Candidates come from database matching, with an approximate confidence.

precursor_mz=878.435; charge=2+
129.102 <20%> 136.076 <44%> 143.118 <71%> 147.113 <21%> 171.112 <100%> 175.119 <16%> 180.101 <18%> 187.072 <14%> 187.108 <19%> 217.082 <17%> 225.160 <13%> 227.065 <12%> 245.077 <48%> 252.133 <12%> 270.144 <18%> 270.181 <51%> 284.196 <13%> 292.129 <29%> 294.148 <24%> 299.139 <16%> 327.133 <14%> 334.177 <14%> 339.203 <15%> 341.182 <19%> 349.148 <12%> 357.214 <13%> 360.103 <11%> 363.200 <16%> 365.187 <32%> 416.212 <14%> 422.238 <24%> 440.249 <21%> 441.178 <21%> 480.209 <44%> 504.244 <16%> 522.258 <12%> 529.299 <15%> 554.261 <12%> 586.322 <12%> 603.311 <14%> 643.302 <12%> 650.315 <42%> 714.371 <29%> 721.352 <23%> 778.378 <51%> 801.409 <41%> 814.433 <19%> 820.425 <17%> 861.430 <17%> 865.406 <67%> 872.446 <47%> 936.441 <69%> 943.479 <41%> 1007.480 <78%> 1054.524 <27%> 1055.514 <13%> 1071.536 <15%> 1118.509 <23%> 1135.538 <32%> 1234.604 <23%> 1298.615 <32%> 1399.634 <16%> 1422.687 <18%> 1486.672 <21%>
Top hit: AVVSTYQAASGAGLDAM[Oxidation]K 99%
Elemental formula: C74H122N20O27S
Theoretical neutral mass: 1754.8509 Da
Bonds covered: 15 of 17
Protein: Semialdehyde dehydrogenase NAD-binding domain-containing protein (PANT1444_LOCUS19411, A0A7S0I1P1)
Residues whose order the peaks leave open: A1-V2, G13-L14
Ions assigned: 171.11 (b2), 1007.48 (y11), 143.12 (a2), 936.44 (y10), 865.41 (y9), 270.18 (b3), 778.38 (y8), 872.45 (y10-CH4SO), 136.08 (imm Y), 480.21 (y4), 650.32 (y6), 943.48 (y11-CH4SO), 801.41 (y9-CH4SO), 365.19 (y3), 1298.62 (y13), 1135.54 (y12), 292.13 (int. YQ), 294.15 (y2), 721.35 (y7), 1234.60 (y13-CH4SO), 1118.51 (y12-NH3), 1486.67 (y15), 440.25 (b5-H2O), 147.11 (y1), 129.10 (y1-H2O), 187.11 (int. VS), 1422.69 (y15-CH4SO), 820.43 (b8), 1399.63 (y14), 504.24 (y11(2+)), 529.30 (y5-CH4SO), 339.20 (b4-H2O), 1071.54 (y12-CH4SO), 416.21 (y4-CH4SO), 603.31 (b6-H2O), 187.07 (int. DA), 357.21 (b4), 586.32 (y6-CH4SO)

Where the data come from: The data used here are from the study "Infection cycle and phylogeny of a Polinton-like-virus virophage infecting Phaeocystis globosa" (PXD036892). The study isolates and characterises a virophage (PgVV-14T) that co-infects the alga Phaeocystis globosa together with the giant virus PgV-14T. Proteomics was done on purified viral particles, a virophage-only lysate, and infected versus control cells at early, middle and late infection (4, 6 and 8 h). Conditions of this sample: method: Q Exactive HF. The peptides come from proteins digested with trypsin. Precursors were fragmented using HCD.